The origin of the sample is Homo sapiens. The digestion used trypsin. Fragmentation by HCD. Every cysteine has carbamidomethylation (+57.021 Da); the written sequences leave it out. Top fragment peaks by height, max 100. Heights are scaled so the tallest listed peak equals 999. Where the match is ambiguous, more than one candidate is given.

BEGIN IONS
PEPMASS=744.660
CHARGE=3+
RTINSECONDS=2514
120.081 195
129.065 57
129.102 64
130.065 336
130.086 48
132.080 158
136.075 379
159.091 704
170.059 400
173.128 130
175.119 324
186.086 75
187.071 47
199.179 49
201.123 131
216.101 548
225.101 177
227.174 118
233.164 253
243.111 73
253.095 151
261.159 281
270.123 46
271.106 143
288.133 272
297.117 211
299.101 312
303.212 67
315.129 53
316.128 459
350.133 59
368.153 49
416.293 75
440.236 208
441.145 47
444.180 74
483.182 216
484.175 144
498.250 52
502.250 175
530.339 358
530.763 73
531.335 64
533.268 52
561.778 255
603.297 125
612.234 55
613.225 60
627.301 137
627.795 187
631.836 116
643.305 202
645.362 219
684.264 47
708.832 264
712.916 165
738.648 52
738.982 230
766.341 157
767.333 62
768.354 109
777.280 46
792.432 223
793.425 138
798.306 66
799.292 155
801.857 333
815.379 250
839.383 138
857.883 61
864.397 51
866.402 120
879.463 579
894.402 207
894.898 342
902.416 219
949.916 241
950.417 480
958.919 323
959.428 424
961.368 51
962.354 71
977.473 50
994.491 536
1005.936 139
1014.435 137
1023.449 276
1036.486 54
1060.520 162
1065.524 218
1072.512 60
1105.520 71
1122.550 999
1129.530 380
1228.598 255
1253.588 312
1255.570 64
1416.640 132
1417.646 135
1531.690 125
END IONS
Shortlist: {"WEQGQ(+0.98)ADYMGADSFDNIKR": 0.70, "WEQ(+0.98)GQADYMGADSFDNIKR": 0.25}
Precursor neutral mass: 2230.958 Da
Ion assignments (first sequence): 120.081 [immonium F], 129.065 [int. GA], 136.075 [immonium Y], 159.091 [immonium W], 175.119 [y(1)], 186.086 [int. QG], 187.071 [int. GQ(+0.98)], 288.133 [a(2)], 297.117 [int. EQG-18], 303.212 [y(2)], 315.129 [int. EQG], 316.128 [b(2)], 350.133 [int. ADY], 416.293 [y(3)], 440.236 [y(7)^2], 444.180 [b(3)], 484.175 [b(4)-17], 530.339 [y(4)], 533.268 [y(9)^2], 561.778 [y(10)^2], 612.234 [b(5)-18], 613.225 [b(5)-17], 627.301 [y(11)^2], 645.362 [y(5)], 684.264 [b(6)-17], 708.832 [y(12)^2], 738.648 [prec-18^3], 738.982 [prec-17^3], 766.341 [y(13)^2], 792.432 [y(6)], 798.306 [b(7)-18], 799.292 [b(7)-17], 801.857 [y(14)^2], 879.463 [y(7)], 894.898 [y(16)^2], 949.916 [y(17)-18^2], 950.417 [y(17)-17^2], 958.919 [y(17)^2], 959.428 [y(17)^2 M+1], 961.368 [b(8)-18], 962.354 [b(8)-17], 977.473 [y(8)-17], 994.491 [y(8)], 1014.435 [y(18)-18^2], 1023.449 [y(18)^2], 1065.524 [y(9)], 1105.520 [y(10)-17], 1122.550 [y(10)], 1253.588 [y(11)], 1416.640 [y(12)], 1417.646 [y(12) M+1], 1531.690 [y(13)]